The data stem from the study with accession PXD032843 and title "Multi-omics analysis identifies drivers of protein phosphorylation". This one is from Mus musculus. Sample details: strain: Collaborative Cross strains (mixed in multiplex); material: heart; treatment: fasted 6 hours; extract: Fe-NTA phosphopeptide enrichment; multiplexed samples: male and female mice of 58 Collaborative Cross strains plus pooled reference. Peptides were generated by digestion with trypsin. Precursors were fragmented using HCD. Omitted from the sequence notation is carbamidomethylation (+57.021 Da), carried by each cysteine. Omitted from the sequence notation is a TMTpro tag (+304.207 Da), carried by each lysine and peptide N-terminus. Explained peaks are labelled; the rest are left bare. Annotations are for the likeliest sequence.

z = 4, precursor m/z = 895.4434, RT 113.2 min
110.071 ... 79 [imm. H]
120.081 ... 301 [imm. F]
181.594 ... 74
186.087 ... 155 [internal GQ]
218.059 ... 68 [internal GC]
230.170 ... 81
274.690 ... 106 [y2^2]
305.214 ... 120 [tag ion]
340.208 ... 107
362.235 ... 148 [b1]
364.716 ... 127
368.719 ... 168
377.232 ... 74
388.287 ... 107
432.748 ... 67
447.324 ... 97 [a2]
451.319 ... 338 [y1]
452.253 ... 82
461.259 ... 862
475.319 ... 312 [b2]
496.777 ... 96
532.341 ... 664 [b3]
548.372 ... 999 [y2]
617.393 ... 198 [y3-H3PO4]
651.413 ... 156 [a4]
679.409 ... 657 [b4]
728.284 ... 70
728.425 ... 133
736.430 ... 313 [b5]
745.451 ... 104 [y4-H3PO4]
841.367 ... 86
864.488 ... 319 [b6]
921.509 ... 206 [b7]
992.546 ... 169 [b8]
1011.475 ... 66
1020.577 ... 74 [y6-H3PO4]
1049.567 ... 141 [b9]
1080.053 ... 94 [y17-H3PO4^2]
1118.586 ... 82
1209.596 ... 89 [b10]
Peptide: GIGFGQGAGCLSTDTGEHLGLQFQQS(+79.97)PK
Reliability: fairly high, 90%
Other possibilities: none
Mods: phosphorylation on S26
Elemental formula: C140[13C]14H243N38[15N]4O51PS
Mass error: -2.1 ppm
Matched intensity: 72%
Backbone bonds with an ion: 12 of 27